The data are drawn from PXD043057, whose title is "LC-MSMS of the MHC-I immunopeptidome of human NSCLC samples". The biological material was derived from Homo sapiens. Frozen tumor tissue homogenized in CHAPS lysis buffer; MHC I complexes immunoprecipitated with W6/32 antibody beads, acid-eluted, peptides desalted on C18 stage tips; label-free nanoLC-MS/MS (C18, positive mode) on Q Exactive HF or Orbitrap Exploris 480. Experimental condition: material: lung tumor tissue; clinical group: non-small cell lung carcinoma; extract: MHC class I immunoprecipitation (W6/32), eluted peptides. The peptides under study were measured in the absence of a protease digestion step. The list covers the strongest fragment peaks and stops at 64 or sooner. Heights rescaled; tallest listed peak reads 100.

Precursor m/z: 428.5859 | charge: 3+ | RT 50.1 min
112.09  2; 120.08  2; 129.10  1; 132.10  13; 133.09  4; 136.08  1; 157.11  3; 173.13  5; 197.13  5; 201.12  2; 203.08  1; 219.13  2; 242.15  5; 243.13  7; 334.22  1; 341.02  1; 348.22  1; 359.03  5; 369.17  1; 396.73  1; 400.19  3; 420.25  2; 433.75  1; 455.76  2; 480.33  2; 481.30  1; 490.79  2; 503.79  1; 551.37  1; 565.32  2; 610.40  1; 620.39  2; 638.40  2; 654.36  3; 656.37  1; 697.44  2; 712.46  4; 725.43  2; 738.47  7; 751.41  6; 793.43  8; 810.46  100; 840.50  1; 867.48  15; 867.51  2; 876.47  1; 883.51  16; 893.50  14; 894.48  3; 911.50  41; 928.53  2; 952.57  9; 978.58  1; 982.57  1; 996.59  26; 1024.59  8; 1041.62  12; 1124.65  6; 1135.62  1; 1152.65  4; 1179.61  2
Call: RPARTLDTIQL
Match probability: 99%
Modifications: none; Formula: C55H98N18O17; Intensity explained: 69%; Cleavages seen: 6 of 10; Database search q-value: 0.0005; Species: Homo sapiens; Observed mass: 1282.736 Da; Order taken from the database: R1-R4, T5-L6
Fragment assignments: 810.46 b7, 911.50 b8, 996.59 a9, 883.51 a8, 893.50 b8-H2O, 132.10 y1, 793.43 b7-NH3, 1024.59 b9, 243.13 y2-NH3, 1124.65 a10, 242.15 y2-H2O, 1152.65 b10, 894.48 b8-NH3, 654.36 internal PARTLD, 565.32 b5-NH3, 112.09 imm R-NH3, 348.22 b6(2+), 503.79 b9-H2O(2+), 396.73 b7-H2O(2+), 481.30 b4, 1135.62 b10-NH3